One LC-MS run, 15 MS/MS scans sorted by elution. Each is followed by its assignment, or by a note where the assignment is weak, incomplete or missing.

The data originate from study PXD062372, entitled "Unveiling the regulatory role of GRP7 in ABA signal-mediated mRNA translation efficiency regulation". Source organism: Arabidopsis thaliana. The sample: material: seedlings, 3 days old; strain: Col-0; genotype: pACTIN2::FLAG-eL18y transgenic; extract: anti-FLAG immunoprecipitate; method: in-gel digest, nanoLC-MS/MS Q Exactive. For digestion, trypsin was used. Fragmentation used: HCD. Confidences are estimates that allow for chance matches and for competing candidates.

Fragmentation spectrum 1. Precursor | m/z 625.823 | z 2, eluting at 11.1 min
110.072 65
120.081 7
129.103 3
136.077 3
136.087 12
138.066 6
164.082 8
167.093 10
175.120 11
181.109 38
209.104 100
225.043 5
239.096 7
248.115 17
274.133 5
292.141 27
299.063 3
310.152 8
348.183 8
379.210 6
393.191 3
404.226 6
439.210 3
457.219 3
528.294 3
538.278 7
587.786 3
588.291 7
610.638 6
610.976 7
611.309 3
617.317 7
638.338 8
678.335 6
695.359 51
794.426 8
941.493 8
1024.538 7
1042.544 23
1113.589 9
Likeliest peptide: HATFVPH[Carbamidomethyl]TAGR
Probability correct: 0.75
Other possibilities: another sequence or form 0.25
Peak annotations:
175.120  y1+
404.226  y4+
695.359  y6+
348.183  y6++
794.426  y7+
941.493  y8+
1042.544  y9+
1113.589  y10+
209.104  b2+
310.152  b3+
457.219  b4+
678.335  y6-NH3+
1024.538  y9-H2O+
292.141  b3-H2O+
439.210  b4-H2O+
538.278  b5-H2O+
181.109  a2+
617.317  precursor-NH3++
393.191  internal-PH[Carbamidomethyl]T
110.072  immonium H
120.081  immonium F

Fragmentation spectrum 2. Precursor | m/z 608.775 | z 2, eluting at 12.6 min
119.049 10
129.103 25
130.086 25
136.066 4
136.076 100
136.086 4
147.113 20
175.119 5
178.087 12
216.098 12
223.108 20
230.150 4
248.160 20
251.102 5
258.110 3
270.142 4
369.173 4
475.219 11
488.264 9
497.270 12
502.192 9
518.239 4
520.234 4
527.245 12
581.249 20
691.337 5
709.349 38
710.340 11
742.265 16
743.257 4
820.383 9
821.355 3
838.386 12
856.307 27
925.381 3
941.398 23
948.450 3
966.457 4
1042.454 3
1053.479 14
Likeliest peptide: YSQEPDNITK, carrying a sodium ion in place of a proton (+21.982 Da) at an undetermined site
Probability correct: 0.90
Peak annotations:
147.113  y1+
248.160  y2+
709.349  y6+
838.386  y7+
966.457  y8+
1053.479  y9+
527.245  y9++
251.102  b2+
742.265  b6+
856.307  b7+
129.103  y1-H2O+
130.086  y1-NH3+
230.150  y2-H2O+
691.337  y6-H2O+
820.383  y7-H2O+
475.219  y8-NH3++
518.239  y9-H2O++
223.108  a2+
216.098  internal-SQ
258.110  internal-QE
136.076  immonium Y

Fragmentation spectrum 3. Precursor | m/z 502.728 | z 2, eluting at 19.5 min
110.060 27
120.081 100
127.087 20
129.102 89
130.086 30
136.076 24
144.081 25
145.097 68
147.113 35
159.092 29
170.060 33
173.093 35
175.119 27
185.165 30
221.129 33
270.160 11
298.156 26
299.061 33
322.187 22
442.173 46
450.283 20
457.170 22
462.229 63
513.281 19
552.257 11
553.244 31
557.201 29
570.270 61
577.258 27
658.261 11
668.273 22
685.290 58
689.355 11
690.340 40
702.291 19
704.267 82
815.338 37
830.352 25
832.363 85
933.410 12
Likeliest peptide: ATFDC[Carbamidomethyl]LQK and a sodium ion in place of a proton (+21.982 Da), position not fixed by the fragments
Probability correct: 0.90
Peak annotations:
147.113  y1+
685.290  y5+
832.363  y6+
933.410  y7+
173.093  b2+
457.170  b4+
129.102  y1-H2O+
130.086  y1-NH3+
668.273  y5-NH3+
815.338  y6-NH3+
145.097  a2+
120.081  immonium F

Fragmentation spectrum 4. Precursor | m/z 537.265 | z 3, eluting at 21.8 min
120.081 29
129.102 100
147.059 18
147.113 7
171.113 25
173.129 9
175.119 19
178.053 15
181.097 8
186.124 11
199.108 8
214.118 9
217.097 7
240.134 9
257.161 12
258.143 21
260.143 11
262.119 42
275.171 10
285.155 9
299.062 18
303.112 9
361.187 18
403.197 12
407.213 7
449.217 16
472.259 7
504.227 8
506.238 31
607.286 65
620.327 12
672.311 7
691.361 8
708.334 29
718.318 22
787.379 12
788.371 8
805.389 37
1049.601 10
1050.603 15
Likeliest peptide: MKFNVANPTTGC[Propionamide]QK
Probability correct: 0.90
Bond coverage: 10 of 13
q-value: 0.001
Peak annotations:
147.113  y1+
275.171  y2+
449.217  y3+
506.238  y4+
607.286  y5+
708.334  y6+
260.143  b2+
407.213  b3+
620.327  b5+
691.361  b6+
129.102  y1-H2O+
257.161  y2-H2O+
258.143  y2-NH3+
504.227  b4-NH3+
788.371  b7-NH3+
805.389  precursor++
171.113  internal-VA
181.097  internal-PT-H2O
186.124  internal-NV-CO
199.108  internal-PT
214.118  internal-NV
262.119  internal-FN
285.155  internal-NVA
303.112  internal-C[Propionamide]Q
361.187  internal-FNV
120.081  immonium F

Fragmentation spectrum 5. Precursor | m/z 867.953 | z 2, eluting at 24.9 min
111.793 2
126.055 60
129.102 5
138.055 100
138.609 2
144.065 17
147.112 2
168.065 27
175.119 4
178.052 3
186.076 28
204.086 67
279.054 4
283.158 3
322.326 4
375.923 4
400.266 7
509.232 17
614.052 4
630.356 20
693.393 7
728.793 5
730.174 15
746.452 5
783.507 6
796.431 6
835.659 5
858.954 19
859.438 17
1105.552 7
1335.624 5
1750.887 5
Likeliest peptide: KGVSDLPGLTDTEKPR and a sodium ion in place of a proton (+21.982 Da), position not fixed by the fragments
Probability correct: 0.40
Other possibilities: another sequence or form 0.60
Peak annotations:
175.119  y1+
400.266  y3+
630.356  y5+
509.232  b5+
1105.552  b11+
858.954  precursor-H2O++
859.438  precursor-NH3++

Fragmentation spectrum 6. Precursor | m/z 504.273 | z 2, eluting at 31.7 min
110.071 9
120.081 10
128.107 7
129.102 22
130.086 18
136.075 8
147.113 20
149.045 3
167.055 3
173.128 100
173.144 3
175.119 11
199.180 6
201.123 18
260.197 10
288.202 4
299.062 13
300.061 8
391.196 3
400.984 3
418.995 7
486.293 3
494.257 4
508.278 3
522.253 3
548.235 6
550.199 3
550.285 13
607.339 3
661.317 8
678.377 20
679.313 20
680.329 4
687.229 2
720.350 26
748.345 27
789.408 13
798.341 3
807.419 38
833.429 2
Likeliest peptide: SIEAVPELK with a sodium ion in place of a proton (+21.982 Da) (unlocalised)
Probability correct: 0.90
Peak annotations:
147.113  y1+
260.197  y2+
508.278  y4+
607.339  y5+
678.377  y6+
807.419  y7+
201.123  b2+
748.345  b7+
129.102  y1-H2O+
130.086  y1-NH3+
789.408  y7-H2O+
173.128  a2+
720.350  a7+

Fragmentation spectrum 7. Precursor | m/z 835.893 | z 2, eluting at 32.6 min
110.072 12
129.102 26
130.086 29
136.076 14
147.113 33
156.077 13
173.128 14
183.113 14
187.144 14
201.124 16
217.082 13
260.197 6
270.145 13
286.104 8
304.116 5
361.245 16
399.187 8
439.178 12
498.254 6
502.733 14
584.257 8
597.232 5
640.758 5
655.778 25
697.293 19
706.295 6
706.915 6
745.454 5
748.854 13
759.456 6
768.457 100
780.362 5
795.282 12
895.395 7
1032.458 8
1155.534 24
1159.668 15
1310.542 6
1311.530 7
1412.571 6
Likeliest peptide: LSSEVGWNHYDTIK with a sodium ion in place of a proton (+21.982 Da) (unlocalised)
Probability correct: 0.40
Other possibilities: another sequence or form 0.60
Peak annotations:
147.113  y1+
260.197  y2+
361.245  y3+
498.254  y4+
1155.534  y9+
201.124  b2+
1310.542  b11+
655.778  b11++
706.295  b12++
129.102  y1-H2O+
130.086  y1-NH3+
780.362  y6-H2O+
895.395  y7-NH3+
183.113  b2-H2O+
270.145  b3-H2O+
399.187  b4-H2O+
697.293  b12-H2O++
173.128  a2+
217.082  internal-SE
286.104  internal-SSE-H2O
304.116  internal-SSE
110.072  immonium H
136.076  immonium Y

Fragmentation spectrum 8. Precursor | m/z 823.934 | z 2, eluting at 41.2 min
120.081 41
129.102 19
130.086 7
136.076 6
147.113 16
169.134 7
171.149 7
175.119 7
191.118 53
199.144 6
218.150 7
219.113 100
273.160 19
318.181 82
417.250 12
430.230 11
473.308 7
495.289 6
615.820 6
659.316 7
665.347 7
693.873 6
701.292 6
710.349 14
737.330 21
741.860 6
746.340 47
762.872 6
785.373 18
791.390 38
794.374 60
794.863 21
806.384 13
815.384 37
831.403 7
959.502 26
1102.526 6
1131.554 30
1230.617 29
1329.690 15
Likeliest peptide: AFVVVGDGNGHVGLGVK with a sodium ion in place of a proton (+21.982 Da) (unlocalised)
Probability correct: 0.40
Other possibilities: another sequence or form 0.60
Peak annotations:
147.113  y1+
473.308  y5+
1131.554  y12+
1230.617  y13+
615.820  y13++
1329.690  y14+
665.347  y14++
219.113  b2+
318.181  b3+
417.250  b4+
710.349  b7+
129.102  y1-H2O+
130.086  y1-NH3+
191.118  a2+
171.149  internal-VV-CO
199.144  internal-VV
120.081  immonium F

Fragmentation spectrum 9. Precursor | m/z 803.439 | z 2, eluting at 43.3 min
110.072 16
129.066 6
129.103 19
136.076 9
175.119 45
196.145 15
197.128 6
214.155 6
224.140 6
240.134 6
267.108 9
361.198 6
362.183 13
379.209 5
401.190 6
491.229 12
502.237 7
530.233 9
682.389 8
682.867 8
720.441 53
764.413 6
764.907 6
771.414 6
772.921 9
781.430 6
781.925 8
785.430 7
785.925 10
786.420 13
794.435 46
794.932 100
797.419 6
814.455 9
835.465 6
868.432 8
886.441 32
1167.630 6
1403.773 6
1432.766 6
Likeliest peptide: QIHEIKDFLLTAR + a sodium ion in place of a proton (+21.982 Da) (site open)
Probability correct: 0.90
Peak annotations:
175.119  y1+
720.441  y6+
835.465  y7+
682.867  y11++
379.209  b3+
530.233  b4+
771.414  b6+
886.441  b7+
224.140  b2-H2O+
361.198  b3-H2O+
362.183  b3-NH3+
868.432  b7-H2O+
214.155  a2+
502.237  a4+
794.435  precursor-H2O++
794.932  precursor-NH3++
110.072  immonium H

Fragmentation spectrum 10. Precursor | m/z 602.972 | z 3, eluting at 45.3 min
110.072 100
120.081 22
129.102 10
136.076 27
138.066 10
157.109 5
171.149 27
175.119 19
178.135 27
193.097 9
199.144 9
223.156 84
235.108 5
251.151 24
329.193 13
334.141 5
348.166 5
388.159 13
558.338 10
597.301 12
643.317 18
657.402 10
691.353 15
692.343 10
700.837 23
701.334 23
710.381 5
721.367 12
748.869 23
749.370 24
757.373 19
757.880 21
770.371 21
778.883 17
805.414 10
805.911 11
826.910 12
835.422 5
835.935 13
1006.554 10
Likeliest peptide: HIDFALTSPFGGGRPGR with a sodium ion in place of a proton (+21.982 Da); the site is not settled
Probability correct: 0.40
Other possibilities: another sequence or form 0.60
Peak annotations:
175.119  y1+
329.193  y3+
710.381  y14++
778.883  y15++
835.422  y16++
251.151  b2+
388.159  b3+
157.109  y1-H2O+
770.371  y15-NH3++
826.910  y16-NH3++
701.334  b6-H2O+
223.156  a2+
597.301  precursor-NH3+++
110.072  immonium H
120.081  immonium F

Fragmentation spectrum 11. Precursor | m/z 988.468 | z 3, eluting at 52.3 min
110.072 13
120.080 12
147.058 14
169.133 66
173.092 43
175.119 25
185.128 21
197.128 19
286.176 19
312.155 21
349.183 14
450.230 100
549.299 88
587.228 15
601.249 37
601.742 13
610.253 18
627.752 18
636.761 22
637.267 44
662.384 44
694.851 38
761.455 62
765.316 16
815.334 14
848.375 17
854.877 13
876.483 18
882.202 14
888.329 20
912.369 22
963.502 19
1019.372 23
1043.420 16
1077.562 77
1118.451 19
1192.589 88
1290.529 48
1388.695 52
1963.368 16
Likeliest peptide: unknown

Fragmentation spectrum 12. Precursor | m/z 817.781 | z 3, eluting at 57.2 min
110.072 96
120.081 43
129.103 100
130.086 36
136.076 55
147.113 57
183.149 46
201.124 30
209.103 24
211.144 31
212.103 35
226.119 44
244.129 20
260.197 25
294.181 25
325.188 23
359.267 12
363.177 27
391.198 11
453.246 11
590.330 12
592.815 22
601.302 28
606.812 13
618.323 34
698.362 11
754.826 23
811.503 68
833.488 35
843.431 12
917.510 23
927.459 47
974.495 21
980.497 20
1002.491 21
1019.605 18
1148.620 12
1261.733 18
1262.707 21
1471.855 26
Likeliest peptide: KDFNLPQHPLIESVPNLQVIK with a sodium ion in place of a proton (+21.982 Da); the site is not settled
Probability correct: 0.90
Peak annotations:
147.113  y1+
260.197  y2+
359.267  y3+
811.503  y7+
1148.620  y10+
1261.733  y11+
1471.855  y13+
917.510  y16++
244.129  b2+
391.198  b3+
618.323  b5+
843.431  b7+
980.497  b8+
129.103  y1-H2O+
130.086  y1-NH3+
226.119  b2-H2O+
601.302  b5-NH3+
698.362  b6-NH3+
974.495  b17-NH3++
590.330  a5+
183.149  internal-LP-CO
211.144  internal-LP
212.103  internal-PN
325.188  internal-NLP
363.177  internal-PQH
453.246  internal-NLPQ
110.072  immonium H
120.081  immonium F

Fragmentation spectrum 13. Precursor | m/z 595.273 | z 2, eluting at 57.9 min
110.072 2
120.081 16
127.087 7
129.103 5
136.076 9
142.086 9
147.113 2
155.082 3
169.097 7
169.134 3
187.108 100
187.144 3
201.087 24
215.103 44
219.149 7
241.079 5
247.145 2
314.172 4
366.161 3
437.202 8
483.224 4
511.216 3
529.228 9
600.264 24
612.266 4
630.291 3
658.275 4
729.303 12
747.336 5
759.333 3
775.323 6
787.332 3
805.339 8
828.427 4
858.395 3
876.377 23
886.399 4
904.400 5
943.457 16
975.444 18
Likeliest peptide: DVVFEYPVEA, carrying a sodium ion in place of a proton (+21.982 Da) at an undetermined site
Probability correct: 0.90
Peak annotations:
241.079  y2+
437.202  y4+
600.264  y5+
729.303  y6+
876.377  y7+
975.444  y8+
215.103  b2+
314.172  b3+
187.108  a2+
219.149  internal-VF-CO
247.145  internal-VF
511.216  internal-YPVE[Cation:Na]
120.081  immonium F
136.076  immonium Y

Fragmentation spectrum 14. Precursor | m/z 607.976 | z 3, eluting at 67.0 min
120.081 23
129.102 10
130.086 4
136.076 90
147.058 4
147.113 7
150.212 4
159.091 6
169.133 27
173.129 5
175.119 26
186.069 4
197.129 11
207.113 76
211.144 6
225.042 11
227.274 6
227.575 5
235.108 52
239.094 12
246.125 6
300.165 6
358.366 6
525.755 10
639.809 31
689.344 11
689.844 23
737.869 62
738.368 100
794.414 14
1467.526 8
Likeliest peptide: AYLPVVESFGFSSQLR with a sodium ion in place of a proton (+21.982 Da) (unlocalised)
Probability correct: 0.40
Other possibilities: another sequence or form 0.60
Peak annotations:
175.119  y1+
639.809  y11++
689.344  y12++
737.869  y13++
235.108  b2+
794.414  b7+
207.113  a2+
169.133  internal-PV-CO
197.129  internal-PV
211.144  internal-LP
120.081  immonium F
136.076  immonium Y
738.368  y13++ isotope

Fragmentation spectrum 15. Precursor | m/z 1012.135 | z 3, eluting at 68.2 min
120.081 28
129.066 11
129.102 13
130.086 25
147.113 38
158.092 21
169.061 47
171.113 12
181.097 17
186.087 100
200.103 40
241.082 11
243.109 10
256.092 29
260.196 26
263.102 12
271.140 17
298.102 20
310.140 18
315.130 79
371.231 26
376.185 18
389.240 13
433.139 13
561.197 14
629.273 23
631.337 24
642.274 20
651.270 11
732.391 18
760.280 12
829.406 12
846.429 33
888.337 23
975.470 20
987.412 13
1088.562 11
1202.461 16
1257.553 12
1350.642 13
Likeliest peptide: NAEPTEC[Propionamide]EEQVAQALFDLENTNQELK
Probability correct: 0.70
Other possibilities: another sequence or form 0.30
Peak annotations:
147.113  y1+
260.196  y2+
389.240  y3+
631.337  y5+
732.391  y6+
846.429  y7+
975.470  y8+
1088.562  y9+
1350.642  y11+
186.087  b2+
315.130  b3+
642.274  b6+
1202.461  b10+
129.102  y1-H2O+
130.086  y1-NH3+
371.231  y3-H2O+
829.406  y7-NH3+
169.061  b2-NH3+
298.102  b3-NH3+
158.092  a2+
171.113  internal-VA
200.103  internal-AQ
243.109  internal-NQ
263.102  internal-FD
271.140  internal-AQA
376.185  internal-LFD
433.139  internal-EC[Propionamide]E
561.197  internal-C[Propionamide]EEQ
760.280  internal-PTEC[Propionamide]EE
120.081  immonium F